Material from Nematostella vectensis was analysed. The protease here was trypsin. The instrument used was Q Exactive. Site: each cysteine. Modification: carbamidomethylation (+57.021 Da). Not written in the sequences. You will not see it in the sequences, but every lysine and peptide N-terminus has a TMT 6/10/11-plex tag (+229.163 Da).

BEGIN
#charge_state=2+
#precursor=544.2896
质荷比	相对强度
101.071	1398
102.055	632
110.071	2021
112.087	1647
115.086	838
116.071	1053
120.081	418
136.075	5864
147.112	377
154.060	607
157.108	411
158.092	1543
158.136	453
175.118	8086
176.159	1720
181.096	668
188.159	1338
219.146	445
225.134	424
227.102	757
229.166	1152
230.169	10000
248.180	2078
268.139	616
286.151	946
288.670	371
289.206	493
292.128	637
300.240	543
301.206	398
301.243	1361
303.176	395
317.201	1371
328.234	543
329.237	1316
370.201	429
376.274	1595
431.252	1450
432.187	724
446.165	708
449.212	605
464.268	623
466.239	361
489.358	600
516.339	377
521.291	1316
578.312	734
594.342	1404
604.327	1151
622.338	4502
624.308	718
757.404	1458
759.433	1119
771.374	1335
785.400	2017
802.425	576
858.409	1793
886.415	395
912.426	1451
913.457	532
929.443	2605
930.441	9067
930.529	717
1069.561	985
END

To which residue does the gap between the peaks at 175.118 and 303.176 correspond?
Gap 128.058: glutamine (Q), residue mass 128.059.

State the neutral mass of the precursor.
1086.565 Da, where the mass equals 2 times (m/z − 1.00728).

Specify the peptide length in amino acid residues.
It has 7 residues.

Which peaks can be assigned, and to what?
175.12	y1
303.18	y2
466.24	y3
624.31	y5
771.37	y6
317.20	b1
464.27	b2
521.29	b3
622.34	b4
785.40	b5
913.46	b6
157.11	y1-H2O
158.09	y1-NH3
286.15	y2-NH3
449.21	y3-NH3
604.33	b4-H2O
289.21	a1
594.34	a4
757.40	a5
101.07	imm. Q
112.09	imm. R-NH3
120.08	imm. F
136.08	imm. Y
230.17	tag ion

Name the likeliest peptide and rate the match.
SFGTYQR
How sure: almost certain, 99%

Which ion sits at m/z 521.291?
You are looking at b3 at m/z 521.291, which corresponds to the first 3 residues (SFG), charge 1+.

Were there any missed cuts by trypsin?
No, none.

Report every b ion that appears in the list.
b1, b2, b3, b4, b5 and b6.